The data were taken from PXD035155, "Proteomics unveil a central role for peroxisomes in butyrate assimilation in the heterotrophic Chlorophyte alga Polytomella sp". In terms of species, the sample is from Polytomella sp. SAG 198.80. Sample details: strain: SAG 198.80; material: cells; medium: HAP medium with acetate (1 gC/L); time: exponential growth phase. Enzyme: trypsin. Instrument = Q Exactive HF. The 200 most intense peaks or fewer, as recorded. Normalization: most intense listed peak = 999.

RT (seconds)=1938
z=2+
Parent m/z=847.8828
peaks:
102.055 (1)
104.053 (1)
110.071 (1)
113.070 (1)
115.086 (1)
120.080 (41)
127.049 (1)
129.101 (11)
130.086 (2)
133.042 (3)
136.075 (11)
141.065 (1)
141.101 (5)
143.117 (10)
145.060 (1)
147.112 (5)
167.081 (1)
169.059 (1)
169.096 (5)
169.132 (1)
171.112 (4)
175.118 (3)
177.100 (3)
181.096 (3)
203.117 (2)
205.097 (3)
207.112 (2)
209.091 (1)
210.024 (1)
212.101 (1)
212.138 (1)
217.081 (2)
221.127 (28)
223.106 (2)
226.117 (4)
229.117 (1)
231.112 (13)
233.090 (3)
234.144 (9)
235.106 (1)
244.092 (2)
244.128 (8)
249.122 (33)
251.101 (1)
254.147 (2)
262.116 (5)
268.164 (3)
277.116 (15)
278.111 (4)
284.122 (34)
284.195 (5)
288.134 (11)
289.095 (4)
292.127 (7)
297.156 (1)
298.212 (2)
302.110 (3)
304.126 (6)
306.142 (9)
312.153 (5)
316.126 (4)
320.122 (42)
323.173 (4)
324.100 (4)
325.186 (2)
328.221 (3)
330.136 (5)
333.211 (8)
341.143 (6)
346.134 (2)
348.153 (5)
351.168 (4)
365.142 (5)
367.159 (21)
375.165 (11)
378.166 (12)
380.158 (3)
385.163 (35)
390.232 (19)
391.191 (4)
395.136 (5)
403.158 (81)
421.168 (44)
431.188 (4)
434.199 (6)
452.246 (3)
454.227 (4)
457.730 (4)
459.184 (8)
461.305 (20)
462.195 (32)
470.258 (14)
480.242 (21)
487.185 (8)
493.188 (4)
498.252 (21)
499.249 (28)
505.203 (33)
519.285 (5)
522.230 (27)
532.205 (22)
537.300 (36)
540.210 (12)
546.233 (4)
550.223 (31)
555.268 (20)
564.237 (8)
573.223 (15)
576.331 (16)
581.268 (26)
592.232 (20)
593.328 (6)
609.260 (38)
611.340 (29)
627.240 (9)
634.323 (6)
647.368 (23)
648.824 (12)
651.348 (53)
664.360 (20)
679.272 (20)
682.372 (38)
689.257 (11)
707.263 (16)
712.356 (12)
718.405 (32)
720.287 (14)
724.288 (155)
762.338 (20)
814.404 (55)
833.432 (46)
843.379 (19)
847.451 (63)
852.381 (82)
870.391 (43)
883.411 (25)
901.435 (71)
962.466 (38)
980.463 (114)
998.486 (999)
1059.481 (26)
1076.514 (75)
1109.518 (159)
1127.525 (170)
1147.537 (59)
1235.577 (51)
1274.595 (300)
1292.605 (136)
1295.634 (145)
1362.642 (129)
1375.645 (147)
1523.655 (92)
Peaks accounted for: y1 = 147.112, y3 = 390.232, y4 = 537.300, y5 = 651.348, y6 = 814.404, y7 = 901.435, y8 = 998.486, y9 = 1127.525, y10 = 1274.595, y11 = 1375.645, b3 = 320.122, b4 = 421.168, y1-18 = 129.101, y1-17 = 130.086, y4-18 = 519.285, y9-18 = 1109.518, y9-18(2+) = 555.268, b3-18 = 302.110, b4-18 = 403.158, b5-18 = 550.223, b6-18 = 679.272, a2 = 145.060, a3 = 292.127, int. GF-28 = 177.100, int. GF = 205.097, int. FT-28 = 221.127, int. SY-28 = 223.106, int. FT-18 = 231.112, int. SY-18 = 233.090, int. DK = 244.128, int. FT = 249.122, int. SY = 251.101, int. NF = 262.116, int. FE = 277.116, int. YN = 278.111, int. GFT-18 = 288.134, int. GFT = 306.142, int. PSY = 348.153, int. SYN = 365.142, int. TFE = 378.166, int. FDK = 391.191, int. PSYN = 462.195, int. PSYNF = 609.260, int. PSYNFD = 724.288, imm E = 102.055, imm F = 120.080, imm Y = 136.075
Best candidate: DGFTFEPSYNFDKK
Match probability: 99%
Modified residues: none
Molecular formula: C79H107N17O25
Monoisotopic mass: 1693.7624 Da
Precursor mass error: -6.7 ppm
Bond coverage: 10 of 13
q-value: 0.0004
Neutral mass: 1693.751 Da